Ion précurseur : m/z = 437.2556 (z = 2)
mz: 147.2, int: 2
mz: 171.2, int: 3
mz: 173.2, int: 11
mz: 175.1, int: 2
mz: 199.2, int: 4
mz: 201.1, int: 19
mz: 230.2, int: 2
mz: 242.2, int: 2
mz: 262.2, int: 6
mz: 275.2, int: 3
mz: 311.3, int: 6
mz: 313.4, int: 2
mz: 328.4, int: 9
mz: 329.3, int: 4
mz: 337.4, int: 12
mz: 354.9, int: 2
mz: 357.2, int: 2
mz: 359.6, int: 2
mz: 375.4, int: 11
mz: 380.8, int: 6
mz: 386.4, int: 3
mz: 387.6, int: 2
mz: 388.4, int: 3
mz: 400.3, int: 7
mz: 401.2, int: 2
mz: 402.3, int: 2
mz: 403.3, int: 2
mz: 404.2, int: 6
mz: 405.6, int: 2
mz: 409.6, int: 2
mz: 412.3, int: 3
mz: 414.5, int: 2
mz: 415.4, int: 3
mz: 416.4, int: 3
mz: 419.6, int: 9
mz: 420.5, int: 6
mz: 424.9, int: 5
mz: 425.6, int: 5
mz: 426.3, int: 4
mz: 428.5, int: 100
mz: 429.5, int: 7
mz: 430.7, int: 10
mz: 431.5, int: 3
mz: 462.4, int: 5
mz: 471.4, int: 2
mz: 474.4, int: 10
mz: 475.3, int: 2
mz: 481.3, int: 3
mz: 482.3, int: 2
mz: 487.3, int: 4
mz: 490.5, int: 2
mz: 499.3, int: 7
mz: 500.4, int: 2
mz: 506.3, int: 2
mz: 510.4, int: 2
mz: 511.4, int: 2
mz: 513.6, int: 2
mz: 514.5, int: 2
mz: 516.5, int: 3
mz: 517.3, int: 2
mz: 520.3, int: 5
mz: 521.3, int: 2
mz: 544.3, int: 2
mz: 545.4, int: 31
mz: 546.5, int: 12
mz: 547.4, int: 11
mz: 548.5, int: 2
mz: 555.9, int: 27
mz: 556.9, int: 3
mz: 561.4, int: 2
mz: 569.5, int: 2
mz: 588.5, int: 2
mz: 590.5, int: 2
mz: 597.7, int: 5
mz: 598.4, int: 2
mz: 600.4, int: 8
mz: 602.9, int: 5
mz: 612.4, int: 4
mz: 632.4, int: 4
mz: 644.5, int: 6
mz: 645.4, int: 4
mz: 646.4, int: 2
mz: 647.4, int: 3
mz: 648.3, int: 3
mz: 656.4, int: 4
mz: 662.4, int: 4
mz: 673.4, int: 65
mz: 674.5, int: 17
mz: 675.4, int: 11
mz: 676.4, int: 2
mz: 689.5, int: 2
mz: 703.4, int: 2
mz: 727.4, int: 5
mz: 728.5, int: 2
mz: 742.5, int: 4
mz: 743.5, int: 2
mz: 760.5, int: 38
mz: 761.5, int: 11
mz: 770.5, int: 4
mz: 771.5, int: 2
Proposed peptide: ISQAVLDK
How sure: 99%
Mods: none; Molecular formula: C38H68N10O13; Monoisotopic mass: 872.4967 Da; Bond coverage: 7 of 7; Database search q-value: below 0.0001
Marked peaks: 147.2 y1+ +K, 262.2 y2+ +D, 375.4 y3+ +L, 474.4 y4+ +V, 545.4 y5+ +A, 673.4 y6+ +Q, 337.4 y6++, 760.5 y7+ +S, 201.1 b2+ +IS, 400.3 b4+ +QA, 499.3 b5+ +V, 612.4 b6+ +L, 727.4 b7+ +D, 357.2 y3-H2O+, 656.4 y6-NH3+, 328.4 y6-H2O++, 742.5 y7-H2O+, 311.3 b3-H2O+, 173.2 a2+, 428.5 p-H2O++, 401.2 b4+ iso1, 475.3 y4+ iso1, 500.4 b5+ iso1, 546.5 y5+ iso1, 674.5 y6+ iso1, 728.5 b7+ iso1, 761.5 y7+ iso1

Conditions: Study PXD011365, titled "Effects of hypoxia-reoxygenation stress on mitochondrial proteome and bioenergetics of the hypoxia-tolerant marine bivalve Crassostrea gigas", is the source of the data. The sample was taken from Magallana gigas. Sample details: material: gill mitochondria; extract: phosphoprotein-enriched mitochondrial proteins. Protease: trypsin. MS2 resolution: low (0.5 m/z tolerance).